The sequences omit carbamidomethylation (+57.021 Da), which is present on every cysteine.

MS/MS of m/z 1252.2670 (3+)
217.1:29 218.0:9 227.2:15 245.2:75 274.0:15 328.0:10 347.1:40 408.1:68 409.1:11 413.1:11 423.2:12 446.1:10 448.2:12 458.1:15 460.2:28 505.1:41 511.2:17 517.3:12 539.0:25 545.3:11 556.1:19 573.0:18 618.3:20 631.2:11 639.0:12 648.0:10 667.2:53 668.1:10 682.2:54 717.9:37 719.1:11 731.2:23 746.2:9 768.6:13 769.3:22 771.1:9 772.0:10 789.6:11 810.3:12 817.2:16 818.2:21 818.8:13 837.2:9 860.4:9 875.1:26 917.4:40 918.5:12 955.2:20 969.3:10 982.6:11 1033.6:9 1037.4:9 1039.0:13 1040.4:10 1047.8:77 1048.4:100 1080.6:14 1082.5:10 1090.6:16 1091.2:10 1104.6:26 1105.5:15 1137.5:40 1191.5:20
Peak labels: 1048.4 [b18^2+]; 245.2 [b2]; 408.1 [b3]; 682.2 [y13^2+]; 667.2 [b5]; 505.1 [y5]; 917.4 [y9]; 1137.5 [y11]; 717.9 [y14^2+]; 217.1 [a2]; 875.1 [b15^2+]; 1104.6 [b19^2+]; 731.2 [y7]; 618.3 [y6]; 511.2 [a4]; 1080.6 [y10]; 1039.0 [b18-18^2+]; 448.2 [y4]; 918.5 [y9 iso1]; 409.1 [b3 iso1]; 668.1 [b5 iso1]; 860.4 [y8]; 746.2 [b6-18]; 1037.4 [b9]
Best match: PFYMQPASDREDVVLCADLIAPEGYGEIIGGSER
Certainty: confident, 99%
Calculated mass: 3753.7655 Da | Intensity explained: 54% | Neutral mass: 3753.779 Da | Residues the ladder does not order: P1-F2, M4-Q5, P6-D9, R10-L15, C16-D18, P22-E23, G31-R34

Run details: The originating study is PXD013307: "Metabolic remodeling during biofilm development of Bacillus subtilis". The sample material stems from Bacillus subtilis subsp. subtilis NCIB 3610 = ATCC 6051 = DSM 10. Conditions of this sample: strain: NCIB 3610; material: pellicle biofilm cells; time: 32 h. The proteins had been digested by trypsin. The data were collected using HCD fragmentation. MS2 resolution: low (0.5 m/z tolerance).